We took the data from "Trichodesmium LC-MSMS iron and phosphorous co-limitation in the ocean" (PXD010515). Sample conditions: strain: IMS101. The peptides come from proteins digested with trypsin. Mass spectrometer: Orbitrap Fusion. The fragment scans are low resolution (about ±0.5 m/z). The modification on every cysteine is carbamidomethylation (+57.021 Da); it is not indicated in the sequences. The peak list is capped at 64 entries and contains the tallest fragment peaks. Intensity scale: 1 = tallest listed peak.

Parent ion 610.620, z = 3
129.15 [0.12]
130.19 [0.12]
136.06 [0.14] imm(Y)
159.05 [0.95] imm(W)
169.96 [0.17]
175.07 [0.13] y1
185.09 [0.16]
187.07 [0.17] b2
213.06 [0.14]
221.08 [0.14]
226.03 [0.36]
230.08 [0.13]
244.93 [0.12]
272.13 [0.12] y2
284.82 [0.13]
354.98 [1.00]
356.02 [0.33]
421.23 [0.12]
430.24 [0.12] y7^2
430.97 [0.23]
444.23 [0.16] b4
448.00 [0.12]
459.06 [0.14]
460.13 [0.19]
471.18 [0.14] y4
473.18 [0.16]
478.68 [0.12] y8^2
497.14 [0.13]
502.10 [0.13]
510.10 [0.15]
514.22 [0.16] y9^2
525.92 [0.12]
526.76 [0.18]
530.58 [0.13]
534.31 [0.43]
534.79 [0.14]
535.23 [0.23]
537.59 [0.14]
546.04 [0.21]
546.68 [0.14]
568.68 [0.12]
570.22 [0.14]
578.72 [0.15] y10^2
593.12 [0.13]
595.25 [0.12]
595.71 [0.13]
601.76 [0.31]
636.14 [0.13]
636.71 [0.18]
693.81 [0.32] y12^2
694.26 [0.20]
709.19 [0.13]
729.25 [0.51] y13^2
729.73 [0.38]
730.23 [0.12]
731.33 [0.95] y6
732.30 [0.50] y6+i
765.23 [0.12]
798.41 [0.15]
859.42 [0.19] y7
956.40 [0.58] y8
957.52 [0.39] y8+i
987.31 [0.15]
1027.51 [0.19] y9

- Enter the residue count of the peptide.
  Peptide length = 16 residues.

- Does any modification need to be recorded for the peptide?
  None.

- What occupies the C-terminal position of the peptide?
  R (arginine).

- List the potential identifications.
  DAWADDEAPKPYQAPR - 0.99